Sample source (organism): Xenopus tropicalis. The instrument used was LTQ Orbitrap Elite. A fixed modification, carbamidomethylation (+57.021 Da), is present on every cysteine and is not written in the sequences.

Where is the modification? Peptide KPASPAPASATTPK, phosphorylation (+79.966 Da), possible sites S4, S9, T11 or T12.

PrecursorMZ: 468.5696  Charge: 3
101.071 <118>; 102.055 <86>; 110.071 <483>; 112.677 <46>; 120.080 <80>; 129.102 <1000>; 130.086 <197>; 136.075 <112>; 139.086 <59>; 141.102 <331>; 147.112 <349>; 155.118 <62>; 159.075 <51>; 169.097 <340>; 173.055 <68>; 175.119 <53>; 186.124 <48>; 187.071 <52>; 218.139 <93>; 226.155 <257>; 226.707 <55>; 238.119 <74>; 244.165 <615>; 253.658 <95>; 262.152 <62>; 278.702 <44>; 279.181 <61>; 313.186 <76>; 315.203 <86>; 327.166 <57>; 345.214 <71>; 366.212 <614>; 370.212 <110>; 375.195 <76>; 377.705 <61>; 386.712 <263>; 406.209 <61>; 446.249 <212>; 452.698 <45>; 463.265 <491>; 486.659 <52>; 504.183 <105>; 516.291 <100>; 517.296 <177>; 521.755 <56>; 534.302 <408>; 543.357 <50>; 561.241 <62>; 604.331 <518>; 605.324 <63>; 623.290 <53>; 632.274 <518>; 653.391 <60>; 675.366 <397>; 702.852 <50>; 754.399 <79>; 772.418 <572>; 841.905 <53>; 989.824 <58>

The site turns out to be S4: KPAS(ph)PAPASATTPK. Evidence: y6+ at 604.331, b6+ at 632.274 and y8+ at 772.418. Fits S4. Does not fit S9. A fit to y6+ at 604.331, b6+ at 632.274 and y8+ at 772.418 is obtained with S4 and not with T11. With the modification on S4 there is a fit to y6+ at 604.331, b6+ at 632.274 and y8+ at 772.418; with it on T12 there is not.

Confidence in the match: confident
Annotation: 129.102 is y1-H2O+; 130.086 is y1-NH3+; 141.102 is internal-PA-CO; 147.112 is y1+; 159.075 is internal-AS; 169.097 is internal-PA; 226.155 is b2+; 244.165 is y2+; 279.181 is b3-H2O+; 327.166 is internal-APAS; 345.214 is y3+; 366.212 is b4-H3PO4+; 377.705 is y8-H2O++; 386.712 is y8++; 463.265 is b5-H3PO4+; 504.183 is internal-PAS(ph)PA; 517.296 is y5+; 534.302 is b6-H3PO4+; 561.241 is b5+; 604.331 is y6+; 632.274 is b6+; 675.366 is y7+; 772.418 is y8+